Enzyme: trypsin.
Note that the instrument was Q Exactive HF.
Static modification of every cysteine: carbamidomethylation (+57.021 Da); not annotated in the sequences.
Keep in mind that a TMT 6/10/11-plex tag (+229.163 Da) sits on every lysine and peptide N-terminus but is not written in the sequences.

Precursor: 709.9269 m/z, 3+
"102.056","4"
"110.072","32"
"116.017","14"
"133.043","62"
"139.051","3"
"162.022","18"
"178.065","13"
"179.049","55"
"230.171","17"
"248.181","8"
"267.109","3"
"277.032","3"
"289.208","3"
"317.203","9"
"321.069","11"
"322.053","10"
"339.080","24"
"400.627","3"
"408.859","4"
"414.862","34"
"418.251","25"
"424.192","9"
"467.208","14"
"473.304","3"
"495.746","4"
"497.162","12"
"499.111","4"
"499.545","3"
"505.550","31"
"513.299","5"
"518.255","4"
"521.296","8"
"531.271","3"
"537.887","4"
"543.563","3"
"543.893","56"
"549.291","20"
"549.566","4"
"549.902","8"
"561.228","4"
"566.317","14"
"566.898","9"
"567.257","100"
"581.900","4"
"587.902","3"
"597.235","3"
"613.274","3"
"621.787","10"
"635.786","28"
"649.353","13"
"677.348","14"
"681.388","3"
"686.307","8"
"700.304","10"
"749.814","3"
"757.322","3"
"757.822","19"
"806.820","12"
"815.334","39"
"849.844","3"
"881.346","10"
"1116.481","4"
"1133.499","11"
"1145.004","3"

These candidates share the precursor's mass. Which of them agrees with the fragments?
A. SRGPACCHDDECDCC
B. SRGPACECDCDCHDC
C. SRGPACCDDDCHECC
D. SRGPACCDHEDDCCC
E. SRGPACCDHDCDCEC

Answer: D
The matched b and y ions number 6 for A, 3 for B, 6 for C, 11 for D and 6 for E.

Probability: 0.99
What each peak is: 179.049 y1; 339.080 y2; 499.111 y3; 317.203 b1; 473.304 b2; 1133.499 b8; 567.257 b8 2+; 635.786 b9 2+; 700.304 b10 2+; 757.822 b11 2+; 815.334 b12 2+; 321.069 y2-H2O; 513.299 b3-NH3; 681.388 b5-NH3; 1116.481 b8-NH3; 806.820 b12-NH3 2+; 289.208 a1; 267.109 internal-HE; 497.162 internal-DHED; 102.056 imm(E); 110.072 imm(H); 133.043 imm(C(cam)); 230.171 intact tag